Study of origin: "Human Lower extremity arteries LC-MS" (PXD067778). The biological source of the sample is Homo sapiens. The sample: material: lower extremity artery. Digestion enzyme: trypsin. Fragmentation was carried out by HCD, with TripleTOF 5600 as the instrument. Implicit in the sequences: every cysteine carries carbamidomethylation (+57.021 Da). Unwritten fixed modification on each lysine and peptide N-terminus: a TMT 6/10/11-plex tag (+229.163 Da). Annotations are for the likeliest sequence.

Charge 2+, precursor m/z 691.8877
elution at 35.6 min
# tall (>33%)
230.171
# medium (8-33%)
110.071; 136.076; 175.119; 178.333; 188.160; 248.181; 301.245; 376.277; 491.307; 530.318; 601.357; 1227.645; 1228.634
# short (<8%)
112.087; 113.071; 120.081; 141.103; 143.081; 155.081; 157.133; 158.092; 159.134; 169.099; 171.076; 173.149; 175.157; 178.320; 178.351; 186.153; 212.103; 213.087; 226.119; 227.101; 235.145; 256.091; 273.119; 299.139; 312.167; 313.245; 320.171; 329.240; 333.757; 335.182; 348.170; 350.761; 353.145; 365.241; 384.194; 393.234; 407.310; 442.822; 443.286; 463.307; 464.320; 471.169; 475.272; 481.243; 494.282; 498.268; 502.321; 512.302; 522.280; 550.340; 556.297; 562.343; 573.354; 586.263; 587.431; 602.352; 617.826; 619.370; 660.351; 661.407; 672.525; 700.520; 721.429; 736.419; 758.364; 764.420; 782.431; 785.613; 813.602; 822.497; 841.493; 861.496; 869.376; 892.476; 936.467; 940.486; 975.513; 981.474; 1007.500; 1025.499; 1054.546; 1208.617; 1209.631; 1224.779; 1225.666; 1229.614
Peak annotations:
136.08	imm Y
230.17	whole tag
273.12	NSA internal
301.25	a1
329.24	b1
376.28	y1
443.29	b2
491.31	y2
502.32	a3
512.30	b3-H2O
530.32	b3
601.36	b4
619.37	y3
764.42	b5
782.43	y4
892.48	b6
1007.50	b7
1054.55	y7
Possible identities:
1. VNSAYQDK, 0.99
PTMs: only the fixed ones
Formula: C55[13C]8H101N13[15N]2O19
Intensity explained: 43%
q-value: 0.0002
Protein's organism: Homo sapiens
Order not fixed by the main ion series: none